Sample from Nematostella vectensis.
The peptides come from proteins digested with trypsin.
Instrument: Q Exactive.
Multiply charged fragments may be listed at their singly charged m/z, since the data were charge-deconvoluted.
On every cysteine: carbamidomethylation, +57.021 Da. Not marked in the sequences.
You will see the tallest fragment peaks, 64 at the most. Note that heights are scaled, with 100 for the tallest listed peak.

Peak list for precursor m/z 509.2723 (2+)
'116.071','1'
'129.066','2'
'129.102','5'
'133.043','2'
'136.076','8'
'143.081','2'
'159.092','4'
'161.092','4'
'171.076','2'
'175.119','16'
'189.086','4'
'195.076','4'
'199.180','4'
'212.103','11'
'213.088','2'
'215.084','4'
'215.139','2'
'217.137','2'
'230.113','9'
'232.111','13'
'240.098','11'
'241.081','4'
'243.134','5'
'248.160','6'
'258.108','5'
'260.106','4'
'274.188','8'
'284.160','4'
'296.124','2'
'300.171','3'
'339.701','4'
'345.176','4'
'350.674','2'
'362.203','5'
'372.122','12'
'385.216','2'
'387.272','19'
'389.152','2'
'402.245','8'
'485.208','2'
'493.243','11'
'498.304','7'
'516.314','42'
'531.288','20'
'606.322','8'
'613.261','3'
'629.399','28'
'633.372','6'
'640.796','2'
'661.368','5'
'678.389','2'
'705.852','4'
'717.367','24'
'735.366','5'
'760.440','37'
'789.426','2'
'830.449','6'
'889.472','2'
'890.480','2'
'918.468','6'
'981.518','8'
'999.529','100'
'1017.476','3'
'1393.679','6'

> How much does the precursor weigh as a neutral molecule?
M = (m/z − 1.00728) × 2 = 1016.530 Da.

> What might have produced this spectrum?
* QEMLEIVR	99%

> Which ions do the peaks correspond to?
175.119  y1
274.188  y2
387.272  y3
516.314  y4
629.399  y5
760.440  y6
258.108  b2
389.152  b3
498.304  y4-H2O
240.098  b2-H2O
241.081  b2-NH3
372.122  b3-NH3
485.208  b4-NH3
613.261  b5-H2O
230.113  a2